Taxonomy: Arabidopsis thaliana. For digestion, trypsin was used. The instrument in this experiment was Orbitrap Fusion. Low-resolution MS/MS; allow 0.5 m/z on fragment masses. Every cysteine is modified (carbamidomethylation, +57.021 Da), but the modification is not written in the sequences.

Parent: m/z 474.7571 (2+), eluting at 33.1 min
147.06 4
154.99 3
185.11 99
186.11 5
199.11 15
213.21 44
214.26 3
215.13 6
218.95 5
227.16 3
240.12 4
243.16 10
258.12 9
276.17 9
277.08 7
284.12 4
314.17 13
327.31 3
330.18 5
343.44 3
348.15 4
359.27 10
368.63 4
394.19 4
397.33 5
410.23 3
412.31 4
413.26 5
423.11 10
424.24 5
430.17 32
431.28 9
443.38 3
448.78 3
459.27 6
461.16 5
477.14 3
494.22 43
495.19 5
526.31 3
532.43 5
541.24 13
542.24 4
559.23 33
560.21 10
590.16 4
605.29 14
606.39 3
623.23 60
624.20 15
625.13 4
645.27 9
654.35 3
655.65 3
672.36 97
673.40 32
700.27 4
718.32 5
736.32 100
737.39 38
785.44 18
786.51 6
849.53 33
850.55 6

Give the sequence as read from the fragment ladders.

Precursor neutral mass is 947.500 Da (m/z 474.7571, charge state 2+).

y series, C-terminal end first, starting from the mass of water plus a proton (19.018):
y1 147.06: +128.04 = K/Q
y2 276.17: +129.11 = E
y3 423.11: +146.94 = a gap consistent with F, or M(+15.99)
y4 494.22: +71.11 = A
y5 623.23: +129.01 = E
y6 736.32: +113.09 = L/I
y7 849.53: +113.21 = L/I
What is left from the last y ion to MH+: 98.98 = V

b ions: N-terminus first, starting mass one proton (1.007):
b2 213.21: +212.20 = a gap (could be D + P, or L/I + V, in either order)
b(n) 526.31: +313.10 = a gap, left open
Between the last b ion and the whole peptide (MH+ - H2O): 404.19 = a gap, left open

From these steps alone: VLLEA{146.94}E(K/Q). I and L are not distinguished.

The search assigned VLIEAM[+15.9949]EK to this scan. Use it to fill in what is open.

The gap of 146.94 is M[+15.9949], calculated 147.035.
Its calculated mass is 947.500 Da, and the precursor gives 947.500.

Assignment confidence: firm
Peak assignments:
y1	147.06
y2	276.17
y3	423.11
y4	494.22
y5	623.23
y6	736.32
y6++	368.63
y7	849.53
b2	213.21
b5	526.31
y2-H2O	258.12
y5-H2O	605.29
y6-H2O	718.32
a2	185.11
y4 isotope	495.19
y5-H2O isotope	606.39
y5 isotope	624.20
y6 isotope	737.39
y7 isotope	850.55